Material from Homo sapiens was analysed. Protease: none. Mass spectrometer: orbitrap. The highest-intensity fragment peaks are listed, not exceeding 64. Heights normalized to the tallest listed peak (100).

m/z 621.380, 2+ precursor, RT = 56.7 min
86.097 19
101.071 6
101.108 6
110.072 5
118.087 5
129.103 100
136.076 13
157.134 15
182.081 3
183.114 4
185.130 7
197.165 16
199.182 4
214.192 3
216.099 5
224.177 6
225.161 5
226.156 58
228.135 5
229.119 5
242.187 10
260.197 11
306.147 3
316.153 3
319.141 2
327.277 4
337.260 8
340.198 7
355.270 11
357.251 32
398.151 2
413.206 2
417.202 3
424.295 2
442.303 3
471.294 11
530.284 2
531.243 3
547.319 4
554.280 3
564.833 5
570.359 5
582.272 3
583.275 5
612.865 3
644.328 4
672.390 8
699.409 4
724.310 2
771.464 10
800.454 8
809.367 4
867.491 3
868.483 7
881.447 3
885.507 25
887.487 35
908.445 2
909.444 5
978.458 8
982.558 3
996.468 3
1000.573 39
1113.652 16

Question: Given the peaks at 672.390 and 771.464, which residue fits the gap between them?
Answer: Measured gap 99.074 versus residue mass 99.068: a match to valine (V).

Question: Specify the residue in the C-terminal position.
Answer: Leucine or isoleucine, written L/I.

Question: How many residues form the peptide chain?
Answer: It has 11 residues.

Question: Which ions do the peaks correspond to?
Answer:
  86.097 L/I immonium
  101.108 a1
  214.192 a2
  224.177 b2-H2O
  225.161 b2-NH3
  226.156 internal-PK
  229.119 internal-EV
  242.187 b2
  260.197 y2
  327.277 a3
  337.260 b3-H2O
  340.198 internal-NPK
  355.270 b3
  357.251 y3
  417.202 internal-STEV
  424.295 b4-H2O
  442.303 b4
  471.294 y4
  547.319 b10-NH3(2+)
  570.359 y5
  612.865 p-NH3(2+)
  672.390 b6
  699.409 y6
  771.464 b7
  800.454 y7
  867.491 b8-H2O
  868.483 b8-NH3
  885.507 b8
  887.487 y8
  982.558 b9
  1000.573 y9
  1113.652 y10

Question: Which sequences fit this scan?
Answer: KLISTEVNPKL 99%

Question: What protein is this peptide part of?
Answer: Protein cramped-like (CRAMP1, Q96RY5), residues 735 to 745.

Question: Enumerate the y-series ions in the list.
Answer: y2, y3, y4, y5, y6, y7, y8, y9 and y10.

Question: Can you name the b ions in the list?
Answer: b2, b3, b4, b6, b7, b8 and b9.

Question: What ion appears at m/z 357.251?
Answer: m/z 357.251: y3, the last 3 residues (PKL), charge 1+.